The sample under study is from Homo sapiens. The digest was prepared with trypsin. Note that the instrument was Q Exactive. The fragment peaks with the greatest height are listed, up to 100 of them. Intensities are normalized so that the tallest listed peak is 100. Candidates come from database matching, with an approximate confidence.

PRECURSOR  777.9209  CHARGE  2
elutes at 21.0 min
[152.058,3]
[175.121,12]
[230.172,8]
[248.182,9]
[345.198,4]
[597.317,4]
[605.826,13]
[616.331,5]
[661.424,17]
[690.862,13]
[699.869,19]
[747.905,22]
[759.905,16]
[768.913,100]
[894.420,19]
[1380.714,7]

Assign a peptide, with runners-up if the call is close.
[+229.1629]-DRDYDK[+229.1629]ER (confidence 0.90)

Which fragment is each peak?
175.121 y1, 661.424 y3, 605.826 y7^2, 345.198 b1, 616.331 b3, 894.420 b5, 1380.714 b7, 690.862 b7^2, 597.317 y7-NH3^2, 768.913 precursor-H2O^2, 230.172 whole tag

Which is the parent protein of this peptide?
Pre-mRNA-splicing factor 38B (PRPF38B, Q5VTL8), residues 367 to 374.

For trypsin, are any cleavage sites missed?
The count is 2, after R2 and K6.